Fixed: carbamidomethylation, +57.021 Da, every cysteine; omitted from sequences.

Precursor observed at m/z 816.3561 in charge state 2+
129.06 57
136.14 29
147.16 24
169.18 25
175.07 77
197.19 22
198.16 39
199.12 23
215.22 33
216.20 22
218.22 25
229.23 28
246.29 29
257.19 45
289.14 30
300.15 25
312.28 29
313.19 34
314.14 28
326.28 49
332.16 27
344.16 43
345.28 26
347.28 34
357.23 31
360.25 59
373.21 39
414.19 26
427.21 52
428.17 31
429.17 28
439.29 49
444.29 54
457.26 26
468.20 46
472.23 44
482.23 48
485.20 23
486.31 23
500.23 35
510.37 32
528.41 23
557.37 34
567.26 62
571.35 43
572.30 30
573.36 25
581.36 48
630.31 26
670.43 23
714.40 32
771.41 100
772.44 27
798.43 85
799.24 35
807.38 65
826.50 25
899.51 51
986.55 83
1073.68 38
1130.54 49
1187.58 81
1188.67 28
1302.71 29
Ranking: {"QSNDGGSSQGFGYTAR": 0.99}
Modified residues: none
Molecular formula: C66H98N22O27
Calculated monoisotopic mass: 1630.6972 Da
Precursor error: +0.3 ppm
Intensity explained: 43%
Bond coverage: 13 of 15
Precursor neutral mass: 1630.698 Da
Order taken from the database: Q1-N3
Peak annotations:
y7	771.41
y9	986.55
y12	1187.58
y1	175.07
precursor-18^2	807.38
y5	567.26
b4-18	427.21
y8	899.51
y11	1130.54
b2-18	198.16
y10	1073.68
y3	347.28
b3-17	313.19
y4	510.37
y6	714.40
b3-18	312.28
y13	1302.71
y2	246.29
imm. Y	136.14
y2-17	229.23
y12 isotope	1188.67
y7 isotope	772.44
b5-17	485.20
y10-18^2	528.41

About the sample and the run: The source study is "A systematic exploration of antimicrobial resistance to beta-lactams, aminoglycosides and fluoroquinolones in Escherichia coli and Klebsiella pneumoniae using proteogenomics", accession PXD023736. The sample material stems from Escherichia coli. Experimental condition: material: cell pellet; medium: Mueller-Hinton II broth; time: overnight culture. Protease: trypsin. The instrument was Orbitrap Fusion Lumos, and the fragmentation method was HCD. Fragment tolerance: 0.5 m/z.